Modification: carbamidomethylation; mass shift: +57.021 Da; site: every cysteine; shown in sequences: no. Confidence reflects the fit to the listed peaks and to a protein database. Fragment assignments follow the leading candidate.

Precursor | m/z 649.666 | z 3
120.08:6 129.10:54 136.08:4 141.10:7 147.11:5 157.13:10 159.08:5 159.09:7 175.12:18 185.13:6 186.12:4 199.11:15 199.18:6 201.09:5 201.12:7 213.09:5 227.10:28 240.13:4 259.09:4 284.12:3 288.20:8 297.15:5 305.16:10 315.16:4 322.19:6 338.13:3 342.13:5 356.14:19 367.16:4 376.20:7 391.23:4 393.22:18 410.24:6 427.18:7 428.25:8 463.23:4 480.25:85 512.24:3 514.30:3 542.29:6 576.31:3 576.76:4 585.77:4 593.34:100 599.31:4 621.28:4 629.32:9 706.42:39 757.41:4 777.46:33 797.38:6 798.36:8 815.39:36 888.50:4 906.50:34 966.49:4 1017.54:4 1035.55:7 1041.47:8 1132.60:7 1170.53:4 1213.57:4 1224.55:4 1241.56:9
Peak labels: 175.12 [y1] | 322.19 [y2] | 393.22 [y3] | 480.25 [y4] | 593.34 [y5] | 706.42 [y6] | 777.46 [y7] | 906.50 [y8] | 1035.55 [y9] | 1132.60 [y10] | 315.16 [b3] | 428.25 [b4] | 542.29 [b5] | 599.31 [b6] | 815.39 [b8] | 1041.47 [b10] | 1170.53 [b11] | 585.77 [b11^2] | 1241.56 [b12] | 621.28 [b12^2] | 305.16 [y2-NH3] | 376.20 [y3-NH3] | 463.23 [y4-NH3] | 576.31 [y5-NH3] | 1017.54 [y9-H2O] | 297.15 [b3-H2O] | 410.24 [b4-H2O] | 797.38 [b8-H2O] | 798.36 [b8-NH3] | 512.24 [b10-H2O^2] | 576.76 [b11-H2O^2] | 159.08 [a2] | 514.30 [a5] | 1213.57 [a12] | 157.13 [internal AI-CO] | 185.13 [internal AI] | 199.11 [internal PE-CO] | 201.09 [internal EA] | 201.12 [internal LS] | 213.09 [internal DP] | 227.10 [internal PE] | 259.09 [internal EE] | 338.13 [internal PEE-H2O] | 342.13 [internal DPE] | 356.14 [internal PEE] | 427.18 [internal PEEA] | 120.08 [Imm-F]
Sequence: GEKLNGTDPEEAILSAFR, 99%
Mods: none
Theoretical neutral mass: 1945.9745 Da
Share of listed intensity explained: 82%
Measured neutral mass: 1945.976 Da
Order not shown by the fragments: G1-K3, T7-D8

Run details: Organism(s): Homo sapiens. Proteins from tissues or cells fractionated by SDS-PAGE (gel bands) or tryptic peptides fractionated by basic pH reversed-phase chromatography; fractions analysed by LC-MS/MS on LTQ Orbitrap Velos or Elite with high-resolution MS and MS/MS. Recorded for this sample: clinical group: histologically normal; time: fetal; material: heart; extract: basic reversed-phase peptide fractionation; method: basic reversed-phase fractionation, LTQ Orbitrap Elite; fraction: 03. Fragmentation used: HCD.